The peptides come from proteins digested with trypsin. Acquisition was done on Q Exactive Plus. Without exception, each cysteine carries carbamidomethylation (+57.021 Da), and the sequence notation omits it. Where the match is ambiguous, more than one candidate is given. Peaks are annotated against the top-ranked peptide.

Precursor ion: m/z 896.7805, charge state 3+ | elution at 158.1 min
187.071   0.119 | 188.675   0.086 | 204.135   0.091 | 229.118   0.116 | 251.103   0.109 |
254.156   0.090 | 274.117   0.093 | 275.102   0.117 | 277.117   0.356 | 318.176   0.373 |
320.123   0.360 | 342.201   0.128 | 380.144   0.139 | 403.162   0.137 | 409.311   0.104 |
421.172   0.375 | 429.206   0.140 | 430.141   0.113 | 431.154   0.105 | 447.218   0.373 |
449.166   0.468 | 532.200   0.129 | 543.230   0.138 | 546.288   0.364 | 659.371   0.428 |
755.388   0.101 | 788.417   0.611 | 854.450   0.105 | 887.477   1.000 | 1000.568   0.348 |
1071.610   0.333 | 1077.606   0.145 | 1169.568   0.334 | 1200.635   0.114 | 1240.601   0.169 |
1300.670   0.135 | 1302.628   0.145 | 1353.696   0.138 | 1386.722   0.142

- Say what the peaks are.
  204.135 = y2 | 318.176 = y3 | 447.218 = y4 | 546.288 = y5 | 659.371 = y6 | 788.417 = y7 | 887.477 = y8 | 1000.568 = y9 | 1071.610 = y10 | 1200.635 = y11 | 1386.722 = y13 | 320.123 = b3 | 449.166 = b4 | 1302.628 = b12 | 429.206 = y4-H2O | 431.154 = b4-H2O | 421.172 = a4 | 187.071 = int(GE) | 229.118 = int(EV) | 277.117 = int(FE) | 342.201 = int(IVE)

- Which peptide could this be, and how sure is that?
  N[Deamidated]GFEPASLKEEVGEEAIVELVENGK
Certainty: highly likely
Alternatives: none close

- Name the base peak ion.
  The annotation at m/z 887.477 is y8, which stands for the last 8 residues (VELVENGK), charge 1+.